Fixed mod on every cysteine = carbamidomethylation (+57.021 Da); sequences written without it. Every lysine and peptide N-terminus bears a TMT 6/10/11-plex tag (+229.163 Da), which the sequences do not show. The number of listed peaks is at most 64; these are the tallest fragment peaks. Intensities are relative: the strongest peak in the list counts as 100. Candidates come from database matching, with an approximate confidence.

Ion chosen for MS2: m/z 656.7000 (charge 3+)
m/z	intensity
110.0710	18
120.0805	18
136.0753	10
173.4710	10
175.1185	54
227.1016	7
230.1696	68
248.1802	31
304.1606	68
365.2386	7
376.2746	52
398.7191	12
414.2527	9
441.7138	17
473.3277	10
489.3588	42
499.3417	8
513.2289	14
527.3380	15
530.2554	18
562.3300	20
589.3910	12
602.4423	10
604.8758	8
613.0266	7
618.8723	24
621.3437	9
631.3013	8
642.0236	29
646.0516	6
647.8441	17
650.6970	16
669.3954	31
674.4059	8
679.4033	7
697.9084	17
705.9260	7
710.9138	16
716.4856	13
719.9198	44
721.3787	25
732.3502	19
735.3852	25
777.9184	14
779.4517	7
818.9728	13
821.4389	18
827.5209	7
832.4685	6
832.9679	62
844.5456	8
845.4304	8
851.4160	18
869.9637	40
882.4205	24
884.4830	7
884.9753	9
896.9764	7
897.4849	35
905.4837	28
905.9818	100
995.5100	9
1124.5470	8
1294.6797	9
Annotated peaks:
| m/z | ion |
|---|---|
| 376.2746 | y1 |
| 489.3588 | y2 |
| 602.4423 | y3 |
| 716.4856 | y4 |
| 844.5456 | y5 |
| 621.3437 | b3 |
| 735.3852 | b4 |
| 882.4205 | b5 |
| 995.5100 | b6 |
| 1124.5470 | b7 |
| 827.5209 | y5-NH3 |
| 650.6970 | precursor-H2O^3 |
| 136.0753 | immonium Y |
| 230.1696 | whole tag |
Candidate sequences: {"LYDNM[Oxidation]LEQNLIK": "99%"}
Modifications: oxidation on M5 | Elemental formula: C82[13C]8H148N18[15N]2O26S | Calculated monoisotopic mass: 1967.0803 Da | Matched intensity: 23% | Cleavages seen: 9 of 11 | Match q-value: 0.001 | Protein: PCI domain-containing protein (CTHT_0005900, G0RY95) | Position in protein: 326-337 | Protein's organism: Chaetomium thermophilum | Neutral mass: 1967.078 Da

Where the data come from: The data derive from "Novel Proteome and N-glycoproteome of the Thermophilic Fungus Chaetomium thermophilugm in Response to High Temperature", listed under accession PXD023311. organism=Thermochaetoides thermophila. Sample details: strain: CGMCC 3.17990; material: mycelium; medium: CCM medium; time: 3 days growth; temperature: 30, 50 and 55 °C mixed in one TMT set; fraction: 6. Enzymatic digestion was performed using trypsin. Measured on Q Exactive Plus (HCD).